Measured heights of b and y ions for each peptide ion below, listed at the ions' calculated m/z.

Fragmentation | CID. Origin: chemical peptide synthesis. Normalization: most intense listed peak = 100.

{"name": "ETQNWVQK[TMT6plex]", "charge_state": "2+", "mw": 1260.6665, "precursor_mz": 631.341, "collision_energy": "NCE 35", "mzs": [231.098, 359.156, 376.276, 395.245, 452.266, 473.199, 504.334, 516.295, 566.819, 603.403, 659.278, 758.347, 789.482, 886.405, 903.525], "intensities": [1, 2, 57, 2, 2, 8, 97, 13, 47, 100, 22, 19, 18, 13, 11], "annotation": ["b2", "b3", "y1", "y4^2+", "y5^2+", "b4", "y2", "y6^2+", "y7^2+", "y3", "b5", "b6", "y4", "b7", "y5"]}

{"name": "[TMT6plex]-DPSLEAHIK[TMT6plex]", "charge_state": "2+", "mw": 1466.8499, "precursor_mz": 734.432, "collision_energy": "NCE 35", "mzs": [345.197, 376.276, 413.753, 442.250, 470.295, 489.360, 490.256, 513.811, 529.282, 546.798, 562.337, 626.419, 642.366, 697.456, 771.409, 826.498, 842.446, 939.582, 979.505, 1026.615, 1092.589, 1123.667], "intensities": [67, 52, 2, 2, 3, 41, 12, 2, 7, 4, 49, 32, 16, 43, 34, 17, 28, 7, 37, 4, 26, 100], "annotation": ["b1", "y1", "y5^2+", "b2", "y6^2+", "y2", "b7^2+", "y7^2+", "b3", "b8^2+", "y8^2+", "y3", "b4", "y4", "b5", "y5", "b6", "y6", "b7", "y7", "b8", "y8"]}

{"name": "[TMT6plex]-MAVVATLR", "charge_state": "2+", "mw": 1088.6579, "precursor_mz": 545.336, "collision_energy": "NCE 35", "mzs": [175.119, 230.648, 288.203, 329.716, 361.211, 389.251, 432.248, 460.288, 531.316, 559.356, 630.385, 658.425, 701.422, 729.462, 802.469, 915.553], "intensities": [47, 62, 6, 1, 56, 8, 46, 18, 62, 29, 73, 42, 75, 100, 78, 18], "annotation": ["y1", "y4^2+", "y2", "y6^2+", "b1", "y3", "b2", "y4", "b3", "y5", "b4", "y6", "b5", "y7", "b6", "b7"]}

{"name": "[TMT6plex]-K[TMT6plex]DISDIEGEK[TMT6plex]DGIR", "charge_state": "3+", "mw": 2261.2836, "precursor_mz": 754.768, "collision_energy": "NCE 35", "mzs": [288.203, 294.218, 345.224, 351.731, 408.273, 409.258, 451.789, 460.251, 502.290, 509.303, 565.845, 566.812, 587.428, 623.354, 630.366, 658.877, 680.867, 702.455, 723.398, 724.383, 780.925, 815.539, 817.509, 838.439, 902.027, 902.571, 946.552, 959.540, 988.051, 1003.573, 1017.598, 1044.593, 1130.682, 1132.616, 1245.700, 1259.725, 1445.789, 1447.759, 1560.843], "intensities": [1, 2, 44, 10, 1, 4, 2, 3, 24, 26, 2, 4, 10, 72, 7, 15, 5, 34, 23, 10, 25, 2, 2, 6, 16, 8, 2, 100, 5, 4, 51, 27, 2, 2, 4, 10, 2, 2, 2], "annotation": ["y2", "b1^2+", "y3", "b2^2+", "b3^2+", "y5^2+", "b4^2+", "y4", "y7^2+", "b5^2+", "b6^2+", "y8^2+", "b1", "y9^2+", "b7^2+", "b8^2+", "y10^2+", "b2", "b9^2+", "y11^2+", "y12^2+", "b3", "y5", "y13^2+", "b10^2+", "b4", "y6", "b11^2+", "b12^2+", "y7", "b5", "b13^2+", "b6", "y8", "y9", "b7", "b9", "y11", "y12"]}

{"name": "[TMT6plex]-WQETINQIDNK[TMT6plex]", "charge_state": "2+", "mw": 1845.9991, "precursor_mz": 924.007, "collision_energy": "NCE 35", "mzs": [376.276, 416.250, 490.319, 544.308, 587.835, 605.346, 673.351, 718.430, 774.398, 846.488, 887.482, 960.531, 1001.525, 1073.615, 1129.584, 1174.663, 1242.668, 1303.706, 1357.695, 1431.764, 1471.738], "intensities": [12, 17, 100, 19, 2, 25, 37, 17, 31, 17, 27, 42, 19, 18, 26, 33, 20, 17, 90, 15, 8], "annotation": ["y1", "b1", "y2", "b2", "y8^2+", "y3", "b3", "y4", "b4", "y5", "b5", "y6", "b6", "y7", "b7", "y8", "b8", "y9", "b9", "y10", "b10"]}

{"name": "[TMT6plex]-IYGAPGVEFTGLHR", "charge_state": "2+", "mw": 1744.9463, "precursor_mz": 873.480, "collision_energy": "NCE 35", "mzs": [343.254, 425.262, 482.283, 506.318, 556.796, 563.339, 583.331, 592.315, 634.376, 730.399, 731.429, 786.425, 788.450, 859.442, 887.519, 958.510, 1015.532, 1016.561, 1112.585, 1163.630, 1183.622, 1240.643, 1264.677, 1321.699, 1403.707, 1434.783, 1571.842], "intensities": [27, 1, 4, 20, 6, 46, 6, 2, 72, 27, 11, 9, 8, 11, 6, 3, 7, 19, 100, 4, 14, 28, 3, 3, 43, 6, 11], "annotation": ["b1", "y3", "y4", "b2", "y10^2+", "b3", "y5", "y11^2+", "b4", "y6", "b5", "b13^2+", "b6", "y7", "b7", "y8", "y9", "b8", "y10", "b9", "y11", "y12", "b10", "b11", "y13", "b12", "b13"]}

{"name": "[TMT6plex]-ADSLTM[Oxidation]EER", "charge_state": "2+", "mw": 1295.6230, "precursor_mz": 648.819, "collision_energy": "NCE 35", "mzs": [304.162, 416.234, 616.350, 881.403, 993.476, 1122.519], "intensities": [75, 100, 75, 75, 50, 25], "annotation": ["y2", "b2", "b4", "y7", "b7", "b8"]}

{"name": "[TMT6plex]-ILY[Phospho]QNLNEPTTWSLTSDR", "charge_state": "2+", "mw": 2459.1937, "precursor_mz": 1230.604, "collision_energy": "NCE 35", "mzs": [343.254, 377.178, 456.338, 478.226, 582.288, 591.310, 678.342, 699.368, 760.373, 817.394, 827.427, 864.421, 881.424, 941.469, 965.469, 1002.939, 1054.554, 1059.481, 1066.516, 1163.569, 1168.596, 1292.612, 1297.639, 1394.692, 1406.655, 1495.740, 1519.739, 1596.787, 1633.782, 1761.840, 1782.867, 1869.899, 1982.983], "intensities": [1, 4, 12, 6, 2, 7, 22, 17, 2, 3, 9, 16, 4, 18, 15, 4, 20, 7, 10, 100, 57, 24, 76, 3, 23, 3, 13, 2, 8, 6, 3, 2, 5], "annotation": ["b1", "y3", "b2", "y4", "y10^2+", "y5", "y6", "b3", "y13^2+", "y14^2+", "b4", "y7", "y15^2+", "b5", "y8", "y16^2+", "b6", "y17^2+", "y9", "y10", "b7", "y11", "b8", "b9", "y12", "b10", "y13", "b11", "y14", "y15", "b12", "b13", "b14"]}